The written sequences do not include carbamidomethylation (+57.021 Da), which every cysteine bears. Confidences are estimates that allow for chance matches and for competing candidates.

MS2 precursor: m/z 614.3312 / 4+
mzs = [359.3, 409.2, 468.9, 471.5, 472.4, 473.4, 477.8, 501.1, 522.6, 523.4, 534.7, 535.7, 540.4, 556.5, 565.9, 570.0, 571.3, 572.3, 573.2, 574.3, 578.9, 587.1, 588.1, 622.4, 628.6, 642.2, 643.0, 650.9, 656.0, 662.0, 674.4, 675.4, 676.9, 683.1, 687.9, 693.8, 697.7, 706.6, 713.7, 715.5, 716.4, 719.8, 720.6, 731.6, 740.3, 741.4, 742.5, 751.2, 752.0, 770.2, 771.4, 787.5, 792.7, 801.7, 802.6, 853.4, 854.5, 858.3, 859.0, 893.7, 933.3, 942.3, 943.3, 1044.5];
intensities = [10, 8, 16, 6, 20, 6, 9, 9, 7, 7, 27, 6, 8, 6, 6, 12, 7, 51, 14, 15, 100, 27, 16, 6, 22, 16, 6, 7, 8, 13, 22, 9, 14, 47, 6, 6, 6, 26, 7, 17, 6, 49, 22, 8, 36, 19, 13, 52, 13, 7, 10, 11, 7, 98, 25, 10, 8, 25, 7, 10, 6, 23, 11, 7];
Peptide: [+42.0106]-THQYPALTAEQKKELSDIALR (confidence 99%)
Modified residues: acetylation on the N-terminus; Chemical formula: C108H176N30O35; Error: +1.7 ppm; Cleavages seen: 16 of 20; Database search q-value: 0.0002; Neutral mass: 2453.296 Da
Peak assignments: 359.3 y3, 409.2 b3, 472.4 y4, 473.4 y4 13C, 477.8 b8^2, 572.3 b4, 573.2 b4 13C, 587.1 y10^2, 628.6 y17^3, 650.9 y11^2, 662.0 b17^3, 674.4 y6, 675.4 y6 13C, 683.1 y18^3, 715.5 y12^2, 740.3 b6, 741.4 b6 13C, 751.2 y13^2, 770.2 b13^2, 771.4 y20^3, 787.5 y7, 801.7 y14^2, 853.4 b7, 858.3 y15^2, 893.7 y16^2, 942.3 y17^2, 1044.5 y9

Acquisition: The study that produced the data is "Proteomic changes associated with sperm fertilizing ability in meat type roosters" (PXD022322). The sample material stems from Gallus gallus. Sperm proteins separated by SDS-PAGE, gel slices reduced, alkylated, trypsin digested; nanoLC (C18, 90 min gradient) on LTQ Orbitrap Velos, positive DDA, CID, triplicate injections. The sample: material: spermatozoa. Protease for the digest: trypsin. The instrument was LTQ Orbitrap Velos. The fragment scans are low resolution (about ±0.5 m/z).